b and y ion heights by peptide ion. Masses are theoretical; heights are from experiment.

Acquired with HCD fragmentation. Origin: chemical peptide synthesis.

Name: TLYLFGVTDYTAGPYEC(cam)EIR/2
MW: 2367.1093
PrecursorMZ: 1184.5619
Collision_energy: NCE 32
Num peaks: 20
175.119 19 y_1
215.139 56 b_2
288.203 17 y_2
378.202 94 b_3
417.246 9 y_3
491.286 17 b_4
638.355 6 b_5
695.376 7 b_6
794.445 4 b_7
966.435 2 y_7
1023.456 4 y_8
1094.494 2 y_9
1195.541 3 y_10
1358.604 3 y_11
1473.631 42 y_12
1574.679 100 y_13
1673.748 14 y_14
1730.769 57 y_15
1877.837 23 y_16
1990.922 5 y_17

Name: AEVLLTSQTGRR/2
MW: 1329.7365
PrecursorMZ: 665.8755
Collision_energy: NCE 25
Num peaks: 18
175.119 35 y_1
201.087 18 b_2
300.155 36 b_3
413.239 22 b_4
459.759 8 y_8 2+
489.289 3 y_4
516.301 10 y_9 2+
526.324 13 b_5
565.836 100 y_10 2+
617.348 3 y_5
627.371 6 b_6
630.357 2 y_11 2+
704.380 9 y_6
805.427 15 y_7
918.512 4 y_8
943.509 4 b_9
1031.596 3 y_9
1156.632 18 b_11

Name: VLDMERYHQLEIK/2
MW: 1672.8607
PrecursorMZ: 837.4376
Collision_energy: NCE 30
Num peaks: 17
147.113 5 y_1
213.160 3 b_2
260.197 13 y_2
389.239 4 y_3
586.779 27 b_9 2+
643.322 10 b_10 2+
673.848 14 y_10 2+
707.843 100 b_11 2+
731.361 5 y_11 2+
744.371 4 b_6
764.385 20 b_12 2+
767.441 3 y_6
907.434 4 b_7
1044.493 13 b_8
1172.552 5 b_9
1285.636 5 b_10
1414.678 12 b_11

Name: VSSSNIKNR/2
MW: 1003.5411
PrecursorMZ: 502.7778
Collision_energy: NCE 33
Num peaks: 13
175.119 47 y_1
187.108 17 b_2
289.162 16 y_2
322.696 8 y_5 2+
366.212 15 y_6 2+
409.728 53 y_7 2+
417.257 34 y_3
453.244 100 y_8 2+
530.341 19 y_4
644.384 26 y_5
731.416 37 y_6
818.448 75 y_7
905.480 60 y_8

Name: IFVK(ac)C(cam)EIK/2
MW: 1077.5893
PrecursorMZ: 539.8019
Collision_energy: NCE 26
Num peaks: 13
147.113 6 y_1
260.197 5 y_2
261.160 44 b_2
360.228 4 b_3
389.239 1 y_3
409.726 18 y_6 2+
483.260 29 y_7 2+
530.334 2 b_4
549.270 13 y_4
719.376 39 y_5
818.444 100 y_6
932.491 2 b_7
965.512 32 y_7

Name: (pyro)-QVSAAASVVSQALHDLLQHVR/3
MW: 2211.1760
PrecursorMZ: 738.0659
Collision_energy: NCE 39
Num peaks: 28
175.119 33 y_1
211.108 12 b_2
274.187 11 y_2
298.140 70 b_3
369.177 100 b_4
411.246 24 y_3
440.214 54 b_5
509.283 25 y_8 2+
511.251 10 b_6
539.305 19 y_4
565.825 9 y_9 2+
601.344 7 y_10 2+
652.389 19 y_5
665.373 7 y_11 2+
708.889 30 y_12 2+
758.423 26 y_13 2+
765.473 37 y_6
807.957 10 y_14 2+
851.473 25 y_15 2+
880.500 41 y_7
886.992 15 y_16 2+
922.510 13 y_17 2+
1017.559 62 y_8
1130.643 33 y_9
1201.680 33 y_10
1329.739 10 y_11
1416.771 32 y_12
1515.839 9 y_13

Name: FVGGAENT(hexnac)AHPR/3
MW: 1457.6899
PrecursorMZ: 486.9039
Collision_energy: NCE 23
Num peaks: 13
175.119 2 y_1
247.144 100 b_2
272.172 49 y_2
304.166 9 b_3
361.187 3 b_4
409.231 18 y_3
432.224 5 b_5
480.268 8 y_4
561.267 1 b_6
578.273 3 y_9 2+
606.784 94 y_10 2+
656.318 11 y_11 2+
675.310 2 b_7

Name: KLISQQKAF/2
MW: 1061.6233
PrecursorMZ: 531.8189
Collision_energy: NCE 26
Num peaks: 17
166.086 12 y_1
237.123 27 y_2
242.186 16 b_2
355.270 31 b_3
365.218 11 y_3
413.761 8 b_7 2+
442.302 4 b_4
449.279 100 b_8 2+
493.277 9 y_4
570.361 8 b_5
621.336 5 y_5
698.420 21 b_6
708.367 45 y_6
821.452 51 y_7
826.515 29 b_7
897.552 3 b_8
934.536 31 y_8

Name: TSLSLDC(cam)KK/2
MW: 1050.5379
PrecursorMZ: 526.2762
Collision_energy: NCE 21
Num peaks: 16
147.113 9 y_1
189.087 35 b_2
302.171 8 b_3
375.694 4 y_6 2+
389.203 11 b_4
432.236 100 y_7 2+
435.238 25 y_3
475.752 42 y_8 2+
502.287 3 b_5
550.265 31 y_4
617.314 13 b_6
663.349 28 y_5
750.381 96 y_6
863.466 49 y_7
905.440 7 b_8
950.498 4 y_8

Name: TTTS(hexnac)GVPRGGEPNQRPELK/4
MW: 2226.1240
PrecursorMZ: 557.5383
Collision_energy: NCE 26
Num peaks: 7
203.103 5 b_2
260.197 3 y_2
491.277 4 y_8 2+
642.001 3 y_16 3+
675.684 100 y_17 3+
739.397 3 y_13 2+
817.442 4 y_15 2+

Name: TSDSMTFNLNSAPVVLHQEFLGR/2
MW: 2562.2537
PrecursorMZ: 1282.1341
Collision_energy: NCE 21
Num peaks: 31
175.119 11 y_1
232.140 24 y_2
345.224 12 y_3
492.293 12 y_4
522.186 6 b_5
621.336 10 y_5
749.394 21 y_6
770.303 6 b_7
884.345 7 b_8
886.453 36 y_7
897.487 6 y_16 2+
971.021 12 y_17 2+
997.430 17 b_9
999.537 34 y_8
1021.545 15 y_18 2+
1098.605 14 y_9
1111.472 8 b_10
1130.581 56 y_20 2+
1188.094 7 y_21 2+
1198.505 9 b_11
1269.542 27 b_12
1294.727 100 y_11
1365.764 22 y_12
1452.796 20 y_13
1465.663 5 b_14
1564.731 5 b_15
1566.839 29 y_14
1677.815 8 b_16
1679.923 9 y_15
1814.874 12 b_17
1942.933 5 b_18

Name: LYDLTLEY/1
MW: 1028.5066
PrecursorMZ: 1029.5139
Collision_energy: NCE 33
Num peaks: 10
182.081 1 y_1
277.155 16 b_2
311.124 4 y_2
392.182 100 b_3
424.208 2 y_3
505.266 9 b_4
525.255 1 y_4
606.313 17 b_5
719.397 4 b_6
848.440 1 b_7

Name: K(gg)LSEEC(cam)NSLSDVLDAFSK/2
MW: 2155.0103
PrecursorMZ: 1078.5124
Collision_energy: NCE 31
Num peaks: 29
147.113 34 y_1
234.145 77 y_2
356.229 94 b_2
381.213 66 y_3
443.261 61 b_3
452.250 100 y_4
567.277 97 y_5
572.304 39 b_4
591.306 8 y_11 2+
680.361 79 y_6
689.301 12 b_11 2+
701.346 45 b_5
779.430 47 y_7
852.891 8 b_14 2+
861.377 33 b_6
894.457 38 y_8
975.420 21 b_7
981.489 87 y_9
1094.573 33 y_10
1175.536 31 b_9
1181.605 54 y_11
1262.568 11 b_10
1295.648 35 y_12
1377.595 14 b_11
1455.678 41 y_13
1476.663 16 b_12
1584.721 29 y_14
1713.764 15 y_15
1800.796 57 y_16